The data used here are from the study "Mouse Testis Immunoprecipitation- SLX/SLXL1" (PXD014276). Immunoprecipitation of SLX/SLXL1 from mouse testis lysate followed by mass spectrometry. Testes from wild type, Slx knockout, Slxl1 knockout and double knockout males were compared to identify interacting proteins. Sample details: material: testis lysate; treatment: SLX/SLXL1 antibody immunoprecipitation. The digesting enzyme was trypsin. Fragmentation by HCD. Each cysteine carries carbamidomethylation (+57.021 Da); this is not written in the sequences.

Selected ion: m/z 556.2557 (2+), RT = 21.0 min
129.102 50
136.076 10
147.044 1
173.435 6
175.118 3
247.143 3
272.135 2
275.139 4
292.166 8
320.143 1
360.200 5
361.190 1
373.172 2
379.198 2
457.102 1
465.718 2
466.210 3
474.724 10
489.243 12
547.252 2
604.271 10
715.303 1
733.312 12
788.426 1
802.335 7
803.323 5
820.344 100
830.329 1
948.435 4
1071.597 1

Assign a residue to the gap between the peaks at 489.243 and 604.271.
Spacing 115.028 -> aspartate (D), residue mass 115.027.

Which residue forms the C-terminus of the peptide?
Arginine, i.e. R.

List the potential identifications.
YKSEDEANR
Certainty: 99%

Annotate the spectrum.
175.118 y1, 360.200 y3, 489.243 y4, 604.271 y5, 733.312 y6, 820.344 y7, 948.435 y8, 474.724 y8++, 292.166 b2, 379.198 b3, 272.135 y2-NH3, 715.303 y6-H2O, 802.335 y7-H2O, 803.323 y7-NH3, 465.718 y8-H2O++, 466.210 y8-NH3++, 275.139 b2-NH3, 361.190 b3-H2O, 547.252 precursor-H2O++, 136.076 Imm-Y

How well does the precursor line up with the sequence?
Expected m/z 556.2544; deviation +2.4 ppm.

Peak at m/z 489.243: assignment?
The ion y4 accounts for m/z 489.243: the last 4 residues (EANR), charge 1+.

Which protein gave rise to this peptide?
Heat shock-related 70 kDa protein 2 (Hspa2, P17156), residues 528 to 536 (not unique: other genes encoding it, 1).

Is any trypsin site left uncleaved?
1 altogether: after K2.